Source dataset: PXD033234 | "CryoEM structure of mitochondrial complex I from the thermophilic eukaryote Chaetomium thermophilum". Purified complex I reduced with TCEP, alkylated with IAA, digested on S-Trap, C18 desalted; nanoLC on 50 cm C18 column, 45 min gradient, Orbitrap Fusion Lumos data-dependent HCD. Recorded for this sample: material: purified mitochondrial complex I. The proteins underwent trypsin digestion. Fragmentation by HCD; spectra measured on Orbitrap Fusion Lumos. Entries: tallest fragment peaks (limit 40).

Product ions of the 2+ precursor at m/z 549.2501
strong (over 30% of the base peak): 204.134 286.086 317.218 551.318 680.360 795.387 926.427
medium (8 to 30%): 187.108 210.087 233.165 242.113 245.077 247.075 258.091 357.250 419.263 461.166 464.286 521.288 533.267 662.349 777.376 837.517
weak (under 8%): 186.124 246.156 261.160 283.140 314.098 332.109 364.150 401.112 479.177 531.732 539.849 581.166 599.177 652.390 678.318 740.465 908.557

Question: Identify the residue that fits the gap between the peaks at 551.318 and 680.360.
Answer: The gap equals 129.042 and corresponds to glutamate (E), which has a residue mass of 129.043.

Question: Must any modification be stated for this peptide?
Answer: No modifications to list.

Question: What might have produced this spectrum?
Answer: GNMDESFIGK 99%

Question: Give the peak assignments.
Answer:
  186.124 y2-H2O
  187.108 y2-NH3
  204.134 y2
  233.165 internal FI-CO
  245.077 internal DE
  247.075 internal MD
  261.160 internal FI
  286.086 b3-NH3
  314.098 internal DES-H2O
  317.218 y3
  332.109 internal DES
  364.150 internal ESF
  401.112 b4-NH3
  464.286 y4
  479.177 internal DESF
  551.318 y5
  662.349 y6-H2O
  680.360 y6
  777.376 y7-H2O
  795.387 y7
  926.427 y8

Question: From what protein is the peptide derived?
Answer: Acetolactate synthase (CTHT_0031330, G0S4K5, Chaetomium thermophilum), residues 86 to 95.

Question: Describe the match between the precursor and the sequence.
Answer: The error is -0.2 ppm relative to the theoretical m/z of 549.2502.